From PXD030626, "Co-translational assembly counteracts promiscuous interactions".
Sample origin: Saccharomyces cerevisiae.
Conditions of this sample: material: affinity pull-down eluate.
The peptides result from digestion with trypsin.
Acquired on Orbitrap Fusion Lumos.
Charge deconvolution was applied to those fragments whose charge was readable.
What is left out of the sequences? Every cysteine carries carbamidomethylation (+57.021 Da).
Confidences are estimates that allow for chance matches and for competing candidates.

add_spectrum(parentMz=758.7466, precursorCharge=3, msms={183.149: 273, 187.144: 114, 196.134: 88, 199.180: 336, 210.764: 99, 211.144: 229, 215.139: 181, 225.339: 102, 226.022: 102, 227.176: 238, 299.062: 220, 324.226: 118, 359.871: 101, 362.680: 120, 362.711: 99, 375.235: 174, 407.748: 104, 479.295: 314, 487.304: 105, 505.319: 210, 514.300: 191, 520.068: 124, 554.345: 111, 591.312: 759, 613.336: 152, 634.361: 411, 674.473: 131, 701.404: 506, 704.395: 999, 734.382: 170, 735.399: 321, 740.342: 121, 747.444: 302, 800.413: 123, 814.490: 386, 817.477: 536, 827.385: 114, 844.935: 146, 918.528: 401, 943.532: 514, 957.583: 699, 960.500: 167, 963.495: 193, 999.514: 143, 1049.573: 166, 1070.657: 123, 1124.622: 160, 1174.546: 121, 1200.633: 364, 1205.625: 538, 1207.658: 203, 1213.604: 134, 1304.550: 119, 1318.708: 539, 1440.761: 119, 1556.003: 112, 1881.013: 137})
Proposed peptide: ILESLKPIDDTMTLLTDSLR
Confidence: 90%
PTMs: none | Calculated mass: 2273.2188 Da | Matched intensity: 30% | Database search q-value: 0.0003 | Protein match: Kinetochore-associated protein MTW1 (MTW1, P39731) | Location: 180-199 | Organism: Saccharomyces cerevisiae
Ions assigned:
704.395  y6
591.312  y5
817.477  y7
918.528  y8
199.180  a2
227.176  b2
1207.658  b11-H2O
375.235  y3
1049.573  y9
1124.622  b10
613.336  b11^2